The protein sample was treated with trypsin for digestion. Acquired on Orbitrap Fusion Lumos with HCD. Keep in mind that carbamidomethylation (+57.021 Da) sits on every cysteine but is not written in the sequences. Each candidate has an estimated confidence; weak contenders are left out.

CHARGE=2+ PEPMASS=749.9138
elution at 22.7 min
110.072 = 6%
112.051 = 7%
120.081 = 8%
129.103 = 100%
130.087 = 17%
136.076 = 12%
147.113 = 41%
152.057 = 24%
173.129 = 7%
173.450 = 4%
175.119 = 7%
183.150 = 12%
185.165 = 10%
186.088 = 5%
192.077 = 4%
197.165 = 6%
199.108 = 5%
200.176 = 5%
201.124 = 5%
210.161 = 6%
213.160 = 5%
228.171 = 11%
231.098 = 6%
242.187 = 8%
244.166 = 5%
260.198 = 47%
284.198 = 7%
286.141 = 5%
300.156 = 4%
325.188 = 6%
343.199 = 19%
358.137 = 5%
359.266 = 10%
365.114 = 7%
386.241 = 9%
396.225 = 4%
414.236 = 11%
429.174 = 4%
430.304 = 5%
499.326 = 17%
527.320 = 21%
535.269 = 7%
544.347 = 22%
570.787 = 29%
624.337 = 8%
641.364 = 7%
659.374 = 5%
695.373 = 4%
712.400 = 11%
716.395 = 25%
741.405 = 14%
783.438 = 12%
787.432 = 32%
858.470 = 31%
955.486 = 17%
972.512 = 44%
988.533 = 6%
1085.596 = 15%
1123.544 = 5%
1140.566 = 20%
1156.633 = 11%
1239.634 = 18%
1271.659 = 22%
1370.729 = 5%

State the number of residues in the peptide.
Residues: 15.

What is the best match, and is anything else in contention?
  KVDALNAAGDNAVIK (confidence 99%)

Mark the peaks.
{"y1-H2O": 129.103, "y1-NH3": 130.087, "y1": 147.113, "internal VI-CO": 185.165, "internal NA": 186.088, "a2": 200.176, "b2-H2O": 210.161, "internal VI": 213.160, "b2": 228.171, "y2-H2O": 242.187, "y2": 260.198, "internal AVI": 284.198, "internal VDA": 286.141, "internal DAL": 300.156, "b3-H2O": 325.188, "b3": 343.199, "internal AGDN": 358.137, "y3": 359.266, "a4": 386.241, "b4-H2O": 396.225, "b4": 414.236, "y4": 430.304, "a5": 499.326, "b5": 527.320, "b11++": 535.269, "y5": 544.347, "b12++": 570.787, "b6-NH3": 624.337, "b6": 641.364, "y6": 659.374, "b7-NH3": 695.373, "b7": 712.400, "y7": 716.395, "prec-NH3++": 741.405, "b8": 783.438, "y8": 787.432, "y9": 858.470, "b10": 955.486, "y10": 972.512, "y11": 1085.596, "b12-NH3": 1123.544, "b12": 1140.566, "y12": 1156.633, "b13": 1239.634, "y13": 1271.659, "y14": 1370.729}

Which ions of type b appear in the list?
b2, b3, b4, b5, b6, b7, b8, b10, b11, b12 and b13.

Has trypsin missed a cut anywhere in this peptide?
Yes; the enzyme missed 1, after K1.